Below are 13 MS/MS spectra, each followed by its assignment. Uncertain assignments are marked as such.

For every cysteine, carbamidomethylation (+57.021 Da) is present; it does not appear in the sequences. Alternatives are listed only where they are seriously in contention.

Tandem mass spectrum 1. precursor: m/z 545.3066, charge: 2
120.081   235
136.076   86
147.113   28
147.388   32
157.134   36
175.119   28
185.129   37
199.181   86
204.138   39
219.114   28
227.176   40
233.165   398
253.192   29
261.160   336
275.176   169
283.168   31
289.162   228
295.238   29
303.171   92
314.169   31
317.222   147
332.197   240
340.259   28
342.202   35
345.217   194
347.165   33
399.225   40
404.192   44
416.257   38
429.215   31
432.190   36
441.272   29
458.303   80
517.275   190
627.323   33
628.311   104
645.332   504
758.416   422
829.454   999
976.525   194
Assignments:
| m/z | ion |
|---|---|
| 175.12 | y1 +R |
| 289.16 | y2 +N |
| 404.19 | y3 +N(deam) |
| 517.28 | y4 +L |
| 645.33 | y5 +Q |
| 758.42 | y6 +I |
| 829.45 | y7 +A |
| 976.53 | y8 +F |
| 261.16 | b2 +LF |
| 332.20 | b3 +A |
| 628.31 | y5-NH3 |
| 233.17 | a2 |
| 157.13 | AI-CO internal |
| 185.13 | AI internal |
| 219.11 | FA internal |
| 120.08 | imm(F) |
Possible identities: {"LFAIQLN(deam)NR": "95%"}
From protein: Eukaryotic translation initiation factor 2A (LOC113492764, A0A7E5VD70)
Position in protein: 136-144

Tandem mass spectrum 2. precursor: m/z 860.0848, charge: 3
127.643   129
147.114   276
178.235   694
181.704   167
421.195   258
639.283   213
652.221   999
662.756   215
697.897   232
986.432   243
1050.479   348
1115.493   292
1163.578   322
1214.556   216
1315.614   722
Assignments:
| m/z | ion |
|---|---|
| 147.11 | y1 +K |
| 421.20 | y4 +CGG |
| 986.43 | y9 |
| 1115.49 | y10 +E |
| 1214.56 | y11 +V |
| 1315.61 | y12 +T |
| 639.28 | b6 |
| 1050.48 | b10 |
| 1163.58 | b11 +L |
Possible identities: {"GTDVHEPVTNLVTVENTHNVCGGK selected as M+1": "90%"}
From protein: Probable low-specificity L-threonine aldolase 2 isoform X1 (LOC113492217, A0A7E5VAS6)
Position in protein: 126-149

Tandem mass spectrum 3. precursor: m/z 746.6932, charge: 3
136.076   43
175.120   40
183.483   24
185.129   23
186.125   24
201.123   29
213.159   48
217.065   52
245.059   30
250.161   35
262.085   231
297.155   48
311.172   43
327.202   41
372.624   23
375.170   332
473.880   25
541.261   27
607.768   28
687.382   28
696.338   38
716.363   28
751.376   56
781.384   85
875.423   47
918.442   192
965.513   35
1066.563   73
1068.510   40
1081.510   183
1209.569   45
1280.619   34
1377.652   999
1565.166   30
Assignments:
| m/z | ion |
|---|---|
| 175.12 | y1 +R |
| 781.38 | y6 |
| 918.44 | y7 +H |
| 1081.51 | y8 +Y |
| 541.26 | y8++ |
| 1209.57 | y9 +Q |
| 1280.62 | y10 +A |
| 1377.65 | y11 +P |
| 875.42 | y15++ |
| 262.09 | b2 +M(ox)N |
| 375.17 | b3 +L |
| 245.06 | b2-NH3 |
| 311.17 | b3-CH4SO |
| 201.12 | SL internal |
| 213.16 | IV internal |
| 297.16 | PAQ internal |
| 136.08 | imm(Y) |
Possible identities: {"M(ox)NLIVSADPAQYHNEYSLR selected as M+1": "99%"}
From protein: CRAL-TRIO domain-containing protein C3H8.02 (LOC113508416, A0A7E5X3M3)
Position in protein: 20-38

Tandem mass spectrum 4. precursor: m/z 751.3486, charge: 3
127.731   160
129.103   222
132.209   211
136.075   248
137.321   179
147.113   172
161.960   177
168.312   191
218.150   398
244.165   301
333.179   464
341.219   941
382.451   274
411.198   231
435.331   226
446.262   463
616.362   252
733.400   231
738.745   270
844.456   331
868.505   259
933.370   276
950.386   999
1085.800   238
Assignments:
| m/z | ion |
|---|---|
| 147.11 | y1 +K |
| 218.15 | y2 +A |
| 333.18 | y3 +D |
| 446.26 | y4 +I |
| 616.36 | y6 +GI |
| 844.46 | y8 +NN |
| 950.39 | b9 |
| 129.10 | y1-H2O |
| 411.20 | b4-H2O |
| 933.37 | b9-NH3 |
| 136.08 | imm(Y) |
Possible identities: {"EGNKN(deam)AGYDIESENNGIIDAK": "65%", "EGN(deam)KNAGYDIESENNGIIDAK": "25%"}
From protein: T-complex protein 1 subunit theta (LOC113498305, A0A7E5W0E1)
Position in protein: 473-493

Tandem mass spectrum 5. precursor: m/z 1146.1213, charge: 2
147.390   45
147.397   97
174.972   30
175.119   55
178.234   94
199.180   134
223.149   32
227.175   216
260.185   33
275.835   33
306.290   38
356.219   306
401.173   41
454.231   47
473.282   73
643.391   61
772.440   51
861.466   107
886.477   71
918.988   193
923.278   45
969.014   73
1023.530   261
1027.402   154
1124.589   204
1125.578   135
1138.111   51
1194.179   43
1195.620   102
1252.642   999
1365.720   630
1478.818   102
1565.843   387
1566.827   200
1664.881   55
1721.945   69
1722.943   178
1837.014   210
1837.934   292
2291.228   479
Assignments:
| m/z | ion |
|---|---|
| 175.12 | y1 +R |
| 473.28 | y4 +NAL |
| 643.39 | y6 +AV |
| 772.44 | y7 +E |
| 886.48 | y8 +N |
| 1023.53 | y9 +H |
| 1124.59 | y10 +T |
| 1195.62 | y11 +A |
| 1252.64 | y12 +G |
| 1365.72 | y13 +L |
| 1478.82 | y14 +L |
| 1565.84 | y15 +S |
| 1664.88 | y16 +V |
| 1721.95 | y17 +G |
| 861.47 | y17++ |
| 918.99 | y18++ +N(deam) |
| 227.18 | b2 +LL |
| 356.22 | b3 +E |
| 199.18 | a2 |
| 2291.23 | parent |
Possible identities: {"LLEVN(deam)GVSLLGATHNEAVNALR": "90%"}

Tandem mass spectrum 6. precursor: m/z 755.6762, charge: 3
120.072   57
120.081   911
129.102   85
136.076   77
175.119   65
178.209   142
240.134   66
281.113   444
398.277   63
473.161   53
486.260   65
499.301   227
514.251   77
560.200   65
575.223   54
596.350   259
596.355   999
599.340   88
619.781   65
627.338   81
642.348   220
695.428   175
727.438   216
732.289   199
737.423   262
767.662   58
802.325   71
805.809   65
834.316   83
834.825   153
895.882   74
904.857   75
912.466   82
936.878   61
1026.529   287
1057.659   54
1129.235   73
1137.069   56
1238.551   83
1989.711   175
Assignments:
| m/z | ion |
|---|---|
| 175.12 | y1 +R |
| 499.30 | y4 +PVQ |
| 596.35 | y5 +P |
| 695.43 | y6 +V |
| 1026.53 | y9 +SED |
| 473.16 | b4 |
| 560.20 | b5 +S |
| 136.08 | imm(Y) |
Possible identities: {"NDQDSWDYTLSEDVPPVQR selected as M+1": "90%"}

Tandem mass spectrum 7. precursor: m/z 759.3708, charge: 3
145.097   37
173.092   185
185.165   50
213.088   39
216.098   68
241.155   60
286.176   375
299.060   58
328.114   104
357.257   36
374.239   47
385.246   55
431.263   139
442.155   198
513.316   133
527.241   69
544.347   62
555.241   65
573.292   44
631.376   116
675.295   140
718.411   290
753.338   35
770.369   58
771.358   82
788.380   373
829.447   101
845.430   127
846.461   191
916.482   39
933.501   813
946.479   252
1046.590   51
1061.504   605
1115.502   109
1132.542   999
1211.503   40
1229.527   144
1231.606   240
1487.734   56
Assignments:
| m/z | ion |
|---|---|
| 374.24 | y4 |
| 431.26 | y5 +G |
| 544.35 | y6 +L |
| 631.38 | y7 +S |
| 718.41 | y8 +S |
| 846.46 | y9 +Q |
| 933.50 | y10 +S |
| 1046.59 | y11 +I |
| 1487.73 | y15 |
| 216.10 | b2 +TN |
| 675.30 | b6 |
| 788.38 | b7 +I |
| 1115.50 | b10 +PDD |
| 1229.53 | b11 +N |
| 829.45 | y9-NH3 |
| 916.48 | y10-NH3 |
| 770.37 | b7-H2O |
| 771.36 | b7-NH3 |
| 1211.50 | b11-H2O |
| 213.09 | PD internal |
| 328.11 | PDD internal |
| 442.16 | PDDN internal |
| 555.24 | PDDNI internal |
Possible identities: {"TNSKDEIPDDNISQSSLGGGIK selected as M+1": "99%"}
From protein: Anillin-like isoform X1 (LOC113494262, A0A7E5VJE7)
Position in protein: 570-591

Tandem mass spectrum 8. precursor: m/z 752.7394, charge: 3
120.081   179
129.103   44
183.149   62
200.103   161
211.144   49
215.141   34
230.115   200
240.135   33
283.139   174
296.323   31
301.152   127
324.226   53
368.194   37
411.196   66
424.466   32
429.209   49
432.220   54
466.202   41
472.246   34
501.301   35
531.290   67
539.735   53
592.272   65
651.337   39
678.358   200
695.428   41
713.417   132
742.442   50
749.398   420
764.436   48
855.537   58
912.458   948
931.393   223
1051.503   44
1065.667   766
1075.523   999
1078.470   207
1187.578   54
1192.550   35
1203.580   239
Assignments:
| m/z | ion |
|---|---|
| 501.30 | y4 |
| 742.44 | y6 +LQ |
| 855.54 | y7 +I |
| 1065.67 | y9 +PI |
| 472.25 | b4 |
| 931.39 | b8 |
| 466.20 | b8++ |
| 1078.47 | b9 +F |
| 539.74 | b9++ |
| 129.10 | y1-H2O |
| 324.23 | LPI internal |
| 120.08 | imm(F) |
Possible identities: {"DKLN(deam)GCQNFLPIILQEKPK": "80%", "DKLNGCQN(deam)FLPIILQEKPK": "5%", "none of these": "15%"}
Localization is not certain.
From protein: Speckle targeted PIP5K1A-regulated poly(A) polymerase-like (LOC113496117, A0A7E5VRX5)
Position in protein: 517-535

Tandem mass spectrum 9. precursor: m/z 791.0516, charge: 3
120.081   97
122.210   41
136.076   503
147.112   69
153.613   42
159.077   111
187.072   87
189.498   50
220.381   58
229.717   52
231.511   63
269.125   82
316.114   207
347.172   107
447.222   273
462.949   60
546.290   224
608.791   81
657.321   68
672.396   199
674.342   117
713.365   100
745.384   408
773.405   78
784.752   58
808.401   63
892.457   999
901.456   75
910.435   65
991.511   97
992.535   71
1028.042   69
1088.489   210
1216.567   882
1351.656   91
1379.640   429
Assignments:
| m/z | ion |
|---|---|
| 147.11 | y1 +K |
| 447.22 | y4 +NAD |
| 546.29 | y5 +V |
| 674.34 | y6 +Q |
| 745.38 | y7 +A |
| 892.46 | y8 +F |
| 991.51 | y9 +V |
| 187.07 | b2 +DA |
| 316.11 | b3 +E |
| 713.37 | b6 +LQR |
| 1088.49 | b9 +PYD |
| 1216.57 | b11 +AG |
| 608.79 | b11++ |
| 1379.64 | b12 +Y |
| 657.32 | y6-NH3 |
| 159.08 | a2 |
| 347.17 | FAQ internal |
| 120.08 | imm(F) |
| 136.08 | imm(Y) |
Possible identities: {"DAELQRPYDAGYVFAQVNADK selected as M+1": "99%"}
From protein: protein-glutamine gamma-glutamyltransferase (LOC113493318, A0A7E5VFI1)
Position in protein: 437-457

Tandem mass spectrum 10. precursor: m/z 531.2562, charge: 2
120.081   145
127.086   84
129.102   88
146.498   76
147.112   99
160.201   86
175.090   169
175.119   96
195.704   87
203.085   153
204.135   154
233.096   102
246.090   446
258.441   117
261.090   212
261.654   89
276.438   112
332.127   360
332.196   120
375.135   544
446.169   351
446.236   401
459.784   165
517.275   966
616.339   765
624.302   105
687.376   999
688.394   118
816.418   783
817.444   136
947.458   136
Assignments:
| m/z | ion |
|---|---|
| 147.11 | y1 +K |
| 204.14 | y2 +G |
| 332.20 | y3 +Q |
| 446.24 | y4 +N |
| 517.28 | y5 +A |
| 616.34 | y6 +V |
| 687.38 | y7 +A |
| 816.42 | y8 +E |
| 947.46 | y9 +M |
| 246.09 | b2 +(carb)-AM |
| 375.14 | b3 +E |
| 446.17 | b4 +A |
| 129.10 | y1-H2O |
| 233.10 | ME-CO internal |
| 261.09 | ME internal |
| 332.13 | MEA internal |
Possible identities: {"(carb)-AMEAVANQGK": "90%"}
From protein: Phosphoglycerate mutase (LOC113503204, A0A7E5WJC3)
Position in protein: 244-253

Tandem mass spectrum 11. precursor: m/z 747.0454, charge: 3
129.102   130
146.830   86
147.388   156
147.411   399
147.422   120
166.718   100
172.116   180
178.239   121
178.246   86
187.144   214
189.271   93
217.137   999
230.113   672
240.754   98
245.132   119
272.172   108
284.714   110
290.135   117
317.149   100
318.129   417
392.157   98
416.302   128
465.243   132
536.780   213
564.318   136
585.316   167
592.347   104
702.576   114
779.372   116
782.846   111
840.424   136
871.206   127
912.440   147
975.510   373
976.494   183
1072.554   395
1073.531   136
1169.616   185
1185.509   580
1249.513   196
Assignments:
| m/z | ion |
|---|---|
| 779.37 | y7 |
| 975.51 | y9 +PV |
| 1072.55 | y10 +P |
| 536.78 | y10++ |
| 1169.62 | y11 +P |
| 585.32 | y11++ |
| 465.24 | b4 |
| 564.32 | b5 +V |
| 840.42 | b7 +FE |
| 129.10 | y1-H2O |
| 318.13 | ETS internal |
Possible identities: {"VIHDVFETQPPPVVETSSEK selected as M+1": "80%", "VIHDVFETQ(deam)PPPVVETSSEK": "10%"}
A deamidated peptide is hard to tell from a heavier isotope of the unmodified one.
From protein: Uncharacterized protein LOC113504249 (LOC113504249, A0A7E5WNC8)
Position in protein: 2136-2155

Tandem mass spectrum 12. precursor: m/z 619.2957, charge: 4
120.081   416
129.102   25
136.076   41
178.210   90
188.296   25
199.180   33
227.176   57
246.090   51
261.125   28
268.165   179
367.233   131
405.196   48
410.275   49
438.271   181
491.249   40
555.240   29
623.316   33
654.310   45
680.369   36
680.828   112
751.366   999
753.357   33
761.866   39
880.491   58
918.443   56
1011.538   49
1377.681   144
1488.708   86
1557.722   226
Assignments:
| m/z | ion |
|---|---|
| 491.25 | y4 |
| 654.31 | y5 +Y |
| 751.37 | y6 +P |
| 246.09 | b2 +MN |
| 918.44 | b7 |
| 623.32 | b10++ +IVD |
| 680.83 | b11++ +D |
| 1488.71 | b12 +Q |
| 129.10 | y1-H2O |
| 1557.72 | b13-H2O |
| 261.13 | PY internal |
| 120.08 | imm(F) |
| 136.08 | imm(Y) |
Possible identities: {"MNVLHWHIVDDQSFPYQSEK selected as M+1": "90%"}

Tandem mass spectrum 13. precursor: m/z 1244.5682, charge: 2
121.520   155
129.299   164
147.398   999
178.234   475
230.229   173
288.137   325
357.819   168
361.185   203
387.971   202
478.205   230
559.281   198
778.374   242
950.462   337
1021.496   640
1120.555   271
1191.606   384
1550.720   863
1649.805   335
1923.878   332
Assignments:
| m/z | ion |
|---|---|
| 361.19 | y3 +GER |
| 778.37 | y8 |
| 950.46 | y10 +TA |
| 1021.50 | y11 +A |
| 1120.56 | y12 +V |
| 1191.61 | y13 +A |
| 1550.72 | y17 |
| 1649.81 | y18 +V |
| 288.14 | b3-H2O |
Possible identities: {"ASFMQGTDVGGNMAVATAGTTGTGER selected as M+1": "90%"}
From protein: non-specific serine/threonine protein kinase (LOC113507599, A0A7E5WZD4)
Position in protein: 126-151

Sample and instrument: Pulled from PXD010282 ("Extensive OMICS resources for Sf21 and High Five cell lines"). The study's record names Spodoptera frugiperda and Trichoplusia ni. The digesting enzyme was trypsin. The peak lists were processed by MaxQuant, which moves fragments of known charge to their 1+ m/z.